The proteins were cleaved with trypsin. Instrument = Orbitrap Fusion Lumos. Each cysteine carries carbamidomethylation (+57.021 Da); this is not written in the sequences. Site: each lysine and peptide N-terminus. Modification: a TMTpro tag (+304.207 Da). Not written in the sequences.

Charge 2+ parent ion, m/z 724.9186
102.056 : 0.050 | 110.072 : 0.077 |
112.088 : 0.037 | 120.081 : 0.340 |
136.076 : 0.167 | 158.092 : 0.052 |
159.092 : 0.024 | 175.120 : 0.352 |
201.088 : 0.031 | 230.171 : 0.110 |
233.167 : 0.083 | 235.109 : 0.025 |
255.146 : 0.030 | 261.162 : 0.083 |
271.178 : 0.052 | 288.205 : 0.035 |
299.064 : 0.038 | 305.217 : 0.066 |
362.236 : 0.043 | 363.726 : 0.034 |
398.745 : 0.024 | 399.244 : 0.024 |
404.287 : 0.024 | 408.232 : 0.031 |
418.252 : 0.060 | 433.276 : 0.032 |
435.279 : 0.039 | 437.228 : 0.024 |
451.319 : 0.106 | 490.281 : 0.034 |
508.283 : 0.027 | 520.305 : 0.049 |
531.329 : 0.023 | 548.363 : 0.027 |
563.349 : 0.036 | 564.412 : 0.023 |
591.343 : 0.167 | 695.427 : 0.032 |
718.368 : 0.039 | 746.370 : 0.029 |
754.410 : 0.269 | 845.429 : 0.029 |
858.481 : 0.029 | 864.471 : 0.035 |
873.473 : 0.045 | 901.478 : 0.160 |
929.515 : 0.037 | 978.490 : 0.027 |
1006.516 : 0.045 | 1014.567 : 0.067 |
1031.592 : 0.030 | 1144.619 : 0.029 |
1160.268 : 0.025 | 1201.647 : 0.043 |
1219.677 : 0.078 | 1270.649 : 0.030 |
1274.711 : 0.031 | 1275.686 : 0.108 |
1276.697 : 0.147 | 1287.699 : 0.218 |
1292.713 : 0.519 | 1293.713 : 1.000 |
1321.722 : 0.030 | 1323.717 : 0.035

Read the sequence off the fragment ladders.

The uncharged mass of the precursor at m/z 724.9186 (2+) is 1447.823 Da.

y ladder, read from the C-terminal end, beginning with water plus a proton (19.018):
y1 175.120: +156.102 = R
y2 288.205: +113.085 = L/I
y3 435.279: +147.074 = F
y4 548.363: +113.084 = L/I
y5 695.427: +147.064 = F
y6 858.481: +163.054 = Y
y7 929.515: +71.034 = A
Last y ion to whole peptide (MH+): 519.31 = maybe N + T, or Q + S, after taking off the terminal +304.21; order not shown

From the N-terminus, the b series, with one proton (1.007) as its origin:
b1 362.236: +361.229 = G with the terminal +304.21
b2 433.276: +71.040 = A
b3 520.305: +87.029 = S
b4 591.343: +71.038 = A
b5 754.410: +163.067 = Y
b6 901.478: +147.068 = F
b7 1014.567: +113.089 = L/I
b9 1274.711: +260.144 = maybe F + L/I; order not shown
MH+ less water exceeds the last b ion by 156.11, corresponding to R

GASAYFLFLR, calculated mass 1447.815 Da, is the peptide that was matched. Caveat: nothing in these steps tells L from I.

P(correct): 99%
Marked peaks: 175.120 = y1, 120.081 = imm(F), 754.410 = b5, 136.076 = imm(Y), 591.343 = b4, 901.478 = b6, 1014.567 = b7, 305.217 = whole tag, 418.252 = y3-NH3, 158.092 = y1-NH3, 271.178 = y2-NH3, 520.305 = b3, 362.236 = b1, 435.279 = y3, 112.088 = imm(R-NH3), 929.515 = y7, 563.349 = a4, 288.205 = y2, 695.427 = y5, 433.276 = b2, 1274.711 = b9, 408.232 = int(FLF), 858.481 = y6, 548.363 = y4, 531.329 = y4-NH3